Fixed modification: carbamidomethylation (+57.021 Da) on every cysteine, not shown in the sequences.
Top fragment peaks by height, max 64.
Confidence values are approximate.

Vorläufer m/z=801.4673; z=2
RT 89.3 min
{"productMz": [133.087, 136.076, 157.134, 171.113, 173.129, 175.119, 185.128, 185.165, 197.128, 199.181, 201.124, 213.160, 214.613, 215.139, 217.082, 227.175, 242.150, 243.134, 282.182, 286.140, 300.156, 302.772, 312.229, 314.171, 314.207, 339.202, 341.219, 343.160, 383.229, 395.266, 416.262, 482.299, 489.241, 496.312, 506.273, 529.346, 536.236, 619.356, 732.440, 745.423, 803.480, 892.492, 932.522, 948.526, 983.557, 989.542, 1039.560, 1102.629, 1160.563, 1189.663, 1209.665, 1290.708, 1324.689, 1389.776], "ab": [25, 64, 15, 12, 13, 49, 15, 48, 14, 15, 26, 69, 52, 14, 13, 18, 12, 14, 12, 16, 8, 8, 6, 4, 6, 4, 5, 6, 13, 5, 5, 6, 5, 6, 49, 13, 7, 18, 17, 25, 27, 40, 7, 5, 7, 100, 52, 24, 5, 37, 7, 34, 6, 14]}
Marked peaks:
- y1 +R, 175.119
- y4 +PYA, 506.273
- y5 +L, 619.356
- y6 +L, 732.440
- y7 +A, 803.480
- y8 +E, 932.522
- y9 +G, 989.542
- y10 +L, 1102.629
- y11 +S, 1189.663
- y12 +T, 1290.708
- y13 +V, 1389.776
- b2 +VL, 213.160
- b3 +V, 312.229
- y4-NH3, 489.241
- b4-H2O, 395.266
- b5-H2O, 482.299
- a2, 185.165
- int. AL-CO, 157.134
- int. LG, 171.113
- int. VT-CO, 173.129
- int. AL, 185.128
- int. LL-CO, 199.181
- int. VT, 201.124
- int. LL, 227.175
- int. LGE, 300.156
- int. EAL, 314.171
- int. LVT, 314.207
- imm. Y, 136.076
Rank 1: VLVTSLGEALLPYAR (0.99)
Theoretical neutral mass: 1600.9188 Da
Error: +0.8 ppm
Explained intensity: 65%
Bond coverage: 11 of 14
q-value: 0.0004
Measured neutral mass: 1600.920 Da
Stretches of unproven order: V1-L2, P12-A14

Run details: Sample details: organism: Homo sapiens (ancient); material: dental calculus; extract: demineralized, SP3 protein extraction. The proteins were cleaved with trypsin. Spectrometer: Q Exactive.